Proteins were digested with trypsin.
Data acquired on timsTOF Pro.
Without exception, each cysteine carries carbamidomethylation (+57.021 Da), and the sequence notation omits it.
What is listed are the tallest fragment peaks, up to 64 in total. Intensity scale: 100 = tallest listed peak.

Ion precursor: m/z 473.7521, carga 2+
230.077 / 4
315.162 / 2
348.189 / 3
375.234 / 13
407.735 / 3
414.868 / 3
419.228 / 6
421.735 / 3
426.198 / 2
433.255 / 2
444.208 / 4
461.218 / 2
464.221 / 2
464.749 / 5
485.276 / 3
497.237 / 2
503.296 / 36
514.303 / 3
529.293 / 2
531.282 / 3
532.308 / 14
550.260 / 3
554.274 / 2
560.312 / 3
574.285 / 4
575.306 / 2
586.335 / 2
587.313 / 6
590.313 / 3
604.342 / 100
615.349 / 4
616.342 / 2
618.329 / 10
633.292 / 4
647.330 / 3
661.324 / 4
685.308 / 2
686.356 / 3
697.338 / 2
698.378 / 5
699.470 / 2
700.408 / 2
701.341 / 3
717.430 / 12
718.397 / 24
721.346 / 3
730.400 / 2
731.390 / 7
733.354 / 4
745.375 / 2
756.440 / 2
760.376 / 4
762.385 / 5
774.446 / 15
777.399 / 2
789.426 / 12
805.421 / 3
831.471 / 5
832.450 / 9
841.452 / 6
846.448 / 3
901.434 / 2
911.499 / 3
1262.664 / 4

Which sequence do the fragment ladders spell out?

The precursor at m/z 473.7521, charge 2+, has a neutral mass of 945.490 Da.

y series, C-terminal end first, starting from the mass of water plus a proton (19.018):
y(n) 375.234: +356.216 = a gap (residues unknown)
y(n) 503.296: +128.062 = Q
y(n) 604.342: +101.046 = T
y(n) 717.430: +113.088 = L/I
y(n) 774.446: +57.016 = G
y(n) 831.471: +57.025 = G
Going from the last y ion to the whole peptide (MH+): 115.03 = D

b-ion ladder, read starting at the N-terminus, from a single proton (1.007):
b(n) 230.077: +229.070 = a gap that fits D + N (order open)
b(n) 444.208: +214.131 = a gap that fits L/I + T (order open)

So far the sequence reads DGGLTQ(356.216 Da), with masses in place of the unread parts. Each L may be isoleucine.

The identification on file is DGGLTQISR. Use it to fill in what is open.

ISR accounts for the 356.216 gap (calc. 356.217).
Its calculated mass is 945.488 Da, and the precursor gives 945.490.

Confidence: 99%
Explained peaks:
- b3, 230.077
- y3, 375.234
- b5-H2O, 426.198
- b5, 444.208
- prec-H2O(2+), 464.749
- y4-H2O, 485.276
- y4, 503.296
- y5-H2O, 586.335
- y5-NH3, 587.313
- y5, 604.342
- y6-NH3, 700.408
- y6, 717.430
- y7-H2O, 756.440
- y7, 774.446
- y8, 831.471